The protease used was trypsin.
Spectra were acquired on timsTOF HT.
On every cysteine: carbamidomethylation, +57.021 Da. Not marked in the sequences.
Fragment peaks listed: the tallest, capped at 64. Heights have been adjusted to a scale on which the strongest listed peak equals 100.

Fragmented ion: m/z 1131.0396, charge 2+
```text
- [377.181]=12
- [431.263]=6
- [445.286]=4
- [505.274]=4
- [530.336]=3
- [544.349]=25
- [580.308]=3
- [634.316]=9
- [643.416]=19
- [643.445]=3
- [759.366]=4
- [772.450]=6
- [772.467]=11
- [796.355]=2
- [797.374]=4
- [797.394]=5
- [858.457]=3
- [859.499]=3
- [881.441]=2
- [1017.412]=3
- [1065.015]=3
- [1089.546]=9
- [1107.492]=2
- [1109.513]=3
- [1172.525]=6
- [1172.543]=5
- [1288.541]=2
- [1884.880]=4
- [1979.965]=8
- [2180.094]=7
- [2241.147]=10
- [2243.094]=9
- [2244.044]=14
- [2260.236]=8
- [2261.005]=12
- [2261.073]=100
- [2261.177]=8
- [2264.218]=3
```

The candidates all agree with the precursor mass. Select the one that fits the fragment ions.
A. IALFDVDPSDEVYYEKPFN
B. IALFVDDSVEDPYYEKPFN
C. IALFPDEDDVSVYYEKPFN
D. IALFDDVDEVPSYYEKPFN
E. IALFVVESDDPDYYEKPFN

Choose E, IALFVVESDDPDYYEKPFN. Matching the b and y ions to the spectrum gives 7 for A, 10 for B, 7 for C, 7 for D and 13 for E.

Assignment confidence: almost certain
Assignments:
377.181 → y3
505.274 → y4
634.316 → y5
797.374 → y6
1172.525 → y9
445.286 → b4
544.349 → b5
643.416 → b6
772.467 → b7
859.499 → b8
1089.546 → b10
1884.880 → b16
1065.015 → b18(2+)
2261.073 → precursor
431.263 → int. ALFV
796.355 → int. PDYYEK